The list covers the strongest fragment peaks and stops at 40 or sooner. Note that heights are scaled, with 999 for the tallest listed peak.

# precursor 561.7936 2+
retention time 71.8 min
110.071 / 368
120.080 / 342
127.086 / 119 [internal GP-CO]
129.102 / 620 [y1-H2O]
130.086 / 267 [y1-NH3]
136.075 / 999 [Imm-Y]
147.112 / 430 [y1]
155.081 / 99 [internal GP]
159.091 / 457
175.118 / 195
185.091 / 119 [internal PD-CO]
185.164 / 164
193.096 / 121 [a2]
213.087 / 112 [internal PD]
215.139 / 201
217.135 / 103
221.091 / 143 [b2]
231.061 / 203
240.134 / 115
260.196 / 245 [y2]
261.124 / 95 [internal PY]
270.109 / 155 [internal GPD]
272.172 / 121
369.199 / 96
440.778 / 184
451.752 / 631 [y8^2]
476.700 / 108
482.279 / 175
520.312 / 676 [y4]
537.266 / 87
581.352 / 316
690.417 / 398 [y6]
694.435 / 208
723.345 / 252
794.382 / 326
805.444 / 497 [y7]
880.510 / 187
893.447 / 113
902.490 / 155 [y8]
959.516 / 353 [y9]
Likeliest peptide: YGPDGLPYLK
How sure: confident
Other possibilities: none in contention
Chemical formula: C54H79N11O15; Monoisotopic mass: 1121.5757 Da; Mass error: -2.7 ppm; Explained intensity: 59%; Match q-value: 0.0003; From protein: Fibroblast growth factor receptor 2 (FGFR2, P21802); Residues: 301-310; Taxon: Homo sapiens
Likely interfering peptide: ELWLVIHGR (2+, m/z 561.82): 175.118 y1; 369.199 y3; 482.279 y4; 581.352 y5; 694.435 y6; 880.510 y7

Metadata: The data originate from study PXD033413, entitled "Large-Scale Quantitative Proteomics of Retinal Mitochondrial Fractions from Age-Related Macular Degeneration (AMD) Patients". Taxonomy: Homo sapiens. Sample conditions: material: retinal pigment epithelium, organelle-enriched fraction; clinical group: no AMD (Minnesota Grading System stage 1). The protein sample was treated with trypsin for digestion. MS used: Orbitrap Fusion Lumos.